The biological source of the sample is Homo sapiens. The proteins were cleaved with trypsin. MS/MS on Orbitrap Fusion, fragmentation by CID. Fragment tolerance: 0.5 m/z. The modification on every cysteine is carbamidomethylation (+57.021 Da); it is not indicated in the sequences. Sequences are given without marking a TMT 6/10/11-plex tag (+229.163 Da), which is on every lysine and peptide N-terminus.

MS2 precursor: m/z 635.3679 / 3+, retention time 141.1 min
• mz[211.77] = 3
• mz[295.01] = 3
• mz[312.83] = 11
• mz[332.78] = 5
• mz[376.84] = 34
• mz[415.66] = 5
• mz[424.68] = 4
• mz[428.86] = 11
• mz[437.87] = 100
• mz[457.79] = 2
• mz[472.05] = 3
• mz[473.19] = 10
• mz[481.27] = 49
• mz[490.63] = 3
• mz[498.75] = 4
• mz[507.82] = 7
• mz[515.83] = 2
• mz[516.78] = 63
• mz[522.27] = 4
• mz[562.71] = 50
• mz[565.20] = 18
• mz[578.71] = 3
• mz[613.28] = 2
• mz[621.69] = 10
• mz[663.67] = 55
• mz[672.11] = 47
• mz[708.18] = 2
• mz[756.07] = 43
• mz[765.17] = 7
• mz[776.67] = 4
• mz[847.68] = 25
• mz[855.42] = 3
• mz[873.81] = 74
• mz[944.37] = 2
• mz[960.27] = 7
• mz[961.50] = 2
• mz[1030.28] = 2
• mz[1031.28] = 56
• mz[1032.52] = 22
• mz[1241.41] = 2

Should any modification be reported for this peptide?
None.

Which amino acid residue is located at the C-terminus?
Lysine, symbol K.

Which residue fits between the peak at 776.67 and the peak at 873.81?
The difference is 97.14, which corresponds to proline (P), residue mass 97.05.

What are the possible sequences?
1. LNSSSELAPITWK, probability 0.99

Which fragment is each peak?
562.71	y2 +WK
663.67	y3 +T
776.67	y4 +I
873.81	y5 +P
473.19	y6 2+ +A
847.68	b6
424.68	b6 2+
516.78	b8 2+ +LA
565.20	b9 2+ +P
621.69	b10 2+ +I
672.11	b11 2+ +T
765.17	b12 2+ +W
415.66	b6-H2O 2+
472.05	b7-H2O 2+
756.07	b12-H2O 2+

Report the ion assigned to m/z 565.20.
Ion: b9 2+. m/z: 565.20. Corresponds to the first 9 residues (LNSSSELAP), charge 2+.

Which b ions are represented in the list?
b6, b8, b9, b10, b11 and b12.